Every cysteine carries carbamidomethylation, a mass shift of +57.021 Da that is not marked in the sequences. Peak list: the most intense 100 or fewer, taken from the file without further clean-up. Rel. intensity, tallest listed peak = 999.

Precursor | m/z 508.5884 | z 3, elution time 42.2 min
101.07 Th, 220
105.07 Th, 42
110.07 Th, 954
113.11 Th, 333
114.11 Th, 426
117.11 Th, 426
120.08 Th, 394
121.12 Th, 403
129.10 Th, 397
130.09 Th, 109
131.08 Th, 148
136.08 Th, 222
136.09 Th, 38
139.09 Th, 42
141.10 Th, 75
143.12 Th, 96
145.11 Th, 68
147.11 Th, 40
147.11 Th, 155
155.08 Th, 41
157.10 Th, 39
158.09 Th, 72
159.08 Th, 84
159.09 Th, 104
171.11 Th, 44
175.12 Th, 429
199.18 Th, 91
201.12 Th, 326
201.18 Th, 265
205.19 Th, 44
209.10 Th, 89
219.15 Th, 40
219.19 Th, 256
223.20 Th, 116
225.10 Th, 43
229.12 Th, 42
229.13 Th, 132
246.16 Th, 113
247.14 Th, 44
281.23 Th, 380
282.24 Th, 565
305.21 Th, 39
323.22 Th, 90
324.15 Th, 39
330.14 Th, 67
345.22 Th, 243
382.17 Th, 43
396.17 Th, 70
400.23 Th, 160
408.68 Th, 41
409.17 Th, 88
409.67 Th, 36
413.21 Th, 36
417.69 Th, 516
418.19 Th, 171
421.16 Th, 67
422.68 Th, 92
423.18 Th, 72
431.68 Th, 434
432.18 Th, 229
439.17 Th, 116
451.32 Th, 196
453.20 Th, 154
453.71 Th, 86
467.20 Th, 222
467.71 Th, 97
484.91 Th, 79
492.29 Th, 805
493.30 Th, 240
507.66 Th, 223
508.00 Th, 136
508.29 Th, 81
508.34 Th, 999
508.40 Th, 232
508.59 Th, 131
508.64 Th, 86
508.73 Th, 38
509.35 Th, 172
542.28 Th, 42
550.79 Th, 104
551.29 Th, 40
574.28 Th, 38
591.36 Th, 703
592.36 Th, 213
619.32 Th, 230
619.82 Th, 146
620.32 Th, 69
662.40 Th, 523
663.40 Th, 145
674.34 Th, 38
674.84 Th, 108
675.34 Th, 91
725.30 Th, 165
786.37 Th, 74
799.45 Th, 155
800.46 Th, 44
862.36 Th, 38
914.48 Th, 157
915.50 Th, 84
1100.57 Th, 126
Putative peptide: ASQHWDHAVFVAR
Conf.: confident, 99%
Modifications: none; Elemental formula: C69H98N22O18; Monoisotopic mass: 1522.7429 Da; Precursor error: +0.3 ppm; Bond coverage: 12 of 12; Source protein: Aspartate dehydrogenase domain-containing protein (ASPDH, A6ND91); Position in protein: 113-125; Measured neutral mass: 1522.743 Da
Peak assignments: 110.07 -> imm. H; 492.29 -> y4; 591.36 -> y5; 662.40 -> y6; 431.68 -> b7^2; 175.12 -> y1; 120.08 -> imm. F; 345.22 -> y3; 493.30 -> y4 isotope; 619.32 -> y10^2; 432.18 -> b7^2 isotope; 467.20 -> b8^2; 101.07 -> imm. Q; 592.36 -> y5 isotope; 725.30 -> b6; 400.23 -> y7^2; 914.48 -> y8; 799.45 -> y7; 131.08 -> a2; 619.82 -> y10^2 isotope; 663.40 -> y6 isotope; 229.13 -> y2-NH3; 1100.57 -> y9; 439.17 -> int. HWD; 246.16 -> y2; 674.84 -> y11-NH3^2; 159.09 -> imm. W; 550.79 -> y9^2; 467.71 -> b8^2 isotope; 143.12 -> int. AV-CO; 422.68 -> b7-H2O^2; 675.34 -> y11-NH3^2 isotope; 209.10 -> int. HA; 159.08 -> b2; 484.91 -> y12^3; 158.09 -> y1-NH3; 423.18 -> b7-H2O^2 isotope; 620.32 -> y10^2 2nd isotope; 171.11 -> int. AV; 247.14 -> int. VF; 800.46 -> y7 isotope; 542.28 -> y9-NH3^2; 551.29 -> y9^2 isotope; 219.15 -> int. VF-CO; 324.15 -> int. HW; 862.36 -> b7; 674.34 -> y11-H2O^2; 413.21 -> y10^3

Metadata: Sample from Homo sapiens. Experimental condition: material: kidney tissue; method: LC-MS/MS, Q Exactive HF. Precursors were fragmented using HCD.